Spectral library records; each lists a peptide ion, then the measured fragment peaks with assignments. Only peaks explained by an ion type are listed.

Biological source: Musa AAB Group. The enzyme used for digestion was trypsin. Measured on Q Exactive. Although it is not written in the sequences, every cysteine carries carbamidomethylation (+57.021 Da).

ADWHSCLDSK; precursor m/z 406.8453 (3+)
peak 86.097 I=1000 (immonium L/I)
peak 88.040 I=68 (immonium D)
peak 110.071 I=389 (immonium H)
peak 129.102 I=814 (y1-H2O)
peak 130.086 I=284 (y1-NH3)
peak 147.112 I=306 (y1)
peak 234.144 I=564 (y2)
peak 423.691 I=129 (y7²⁺)
peak 439.171 I=77 (internal-DWH)
peak 508.218 I=110 (y8-NH3²⁺)
peak 574.246 I=111 (y9²⁺)
peak 709.313 I=165 (y6)
peak 846.365 I=69 (y7)
Posterior probability: 0.99

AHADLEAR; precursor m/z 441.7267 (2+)
peak 86.097 I=269 (immonium L/I)
peak 102.055 I=64 (immonium E)
peak 110.072 I=532 (immonium H)
peak 175.118 I=366 (y1)
peak 181.108 I=299 (a2)
peak 209.103 I=1000 (b2)
peak 246.156 I=127 (y2)
peak 406.206 I=271 (y7²⁺)
peak 603.308 I=243 (y5)
peak 674.348 I=727 (y6)
Posterior probability: 0.98

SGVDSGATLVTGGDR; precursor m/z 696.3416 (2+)
peak 145.061 I=224 (b2)
peak 203.066 I=140 (internal-DS)
peak 244.126 I=533 (b3)
peak 272.124 I=124 (internal-GVD)
peak 359.156 I=531 (b4)
peak 404.188 I=479 (y4)
peak 446.185 I=161 (b5)
peak 505.235 I=976 (y5)
peak 556.235 I=134 (b7-H2O)
peak 574.243 I=144 (b7)
peak 604.304 I=843 (y6)
peak 657.283 I=147 (b8-H2O)
peak 687.333 I=148 (precursor-H2O²⁺)
peak 717.388 I=608 (y7)
peak 770.365 I=128 (b9-H2O)
peak 818.435 I=1000 (y8)
peak 889.471 I=434 (y9)
peak 946.493 I=879 (y10)
peak 1033.525 I=714 (y11)
peak 1130.543 I=111 (y12-H2O)
peak 1148.552 I=814 (y12)
Posterior probability: 0.99

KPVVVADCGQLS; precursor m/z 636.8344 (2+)
peak 219.134 I=1000 (y2)
peak 424.293 I=313 (b4)
peak 594.397 I=242 (b6)
peak 869.455 I=281 (b8)
peak 926.474 I=243 (b9)
peak 1054.530 I=934 (b10)
Posterior probability: 0.99